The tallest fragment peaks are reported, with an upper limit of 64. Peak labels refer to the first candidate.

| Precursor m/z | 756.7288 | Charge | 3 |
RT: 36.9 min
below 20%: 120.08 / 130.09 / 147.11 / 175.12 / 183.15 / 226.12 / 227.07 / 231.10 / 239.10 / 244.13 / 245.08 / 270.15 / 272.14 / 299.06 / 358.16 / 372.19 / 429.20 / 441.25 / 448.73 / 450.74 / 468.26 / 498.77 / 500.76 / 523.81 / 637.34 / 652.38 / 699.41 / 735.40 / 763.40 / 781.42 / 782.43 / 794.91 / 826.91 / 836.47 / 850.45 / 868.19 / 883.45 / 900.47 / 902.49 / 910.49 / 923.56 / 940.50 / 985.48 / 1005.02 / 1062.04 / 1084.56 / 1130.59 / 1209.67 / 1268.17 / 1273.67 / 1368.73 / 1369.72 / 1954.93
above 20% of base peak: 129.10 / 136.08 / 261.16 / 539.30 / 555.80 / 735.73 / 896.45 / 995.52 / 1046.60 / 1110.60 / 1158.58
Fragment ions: 129.10 -> y1-H2O | 130.09 -> y1-NH3 | 136.08 -> imm(Y) | 147.11 -> y1 | 226.12 -> b4-NH3²⁺ | 227.07 -> internal-ED-H2O | 244.13 -> y2-NH3 | 245.08 -> internal-ED | 261.16 -> y2 | 270.15 -> b5²⁺ | 272.14 -> b2 | 358.16 -> internal-LED | 372.19 -> y3-H2O | 429.20 -> internal-ALED | 448.73 -> b8²⁺ | 450.74 -> y7²⁺ | 468.26 -> b4 | 498.77 -> y8-NH3²⁺ | 523.81 -> y9-CH4SO²⁺ | 539.30 -> b5 | 555.80 -> y9²⁺ | 637.34 -> y10²⁺ | 652.38 -> b6 | 699.41 -> y6-CH4SO | 735.40 -> p-CH4SO³⁺ | 735.73 -> p-CH4SO³⁺ isotope | 763.40 -> y6 | 781.42 -> b7 | 826.91 -> b14²⁺ | 836.47 -> y7-CH4SO | 883.45 -> b15²⁺ | 896.45 -> b8 | 900.47 -> y7 | 995.52 -> b9 | 1046.60 -> y9-CH4SO | 1110.60 -> y9 | 1130.59 -> a10 | 1158.58 -> b10 | 1209.67 -> y10-CH4SO | 1273.67 -> y10 | 1368.73 -> b12 | 1369.72 -> b12 isotope
ID: RDPVALEDVYPIHM[+15.9949]ILENK
Conf.: 0.99
Competing matches: none close
Theoretical neutral mass: 2267.1620 Da; Precursor mass error: +1.1 ppm; Backbone bonds with an ion: 14 of 18; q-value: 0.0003; Species: Homo sapiens; Neutral mass: 2267.165 Da

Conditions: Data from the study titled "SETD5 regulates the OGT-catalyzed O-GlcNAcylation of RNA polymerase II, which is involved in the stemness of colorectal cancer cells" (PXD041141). Species sampled: Homo sapiens. The enzyme used for digestion was trypsin. Instrument: Orbitrap Fusion Lumos; fragmentation: HCD.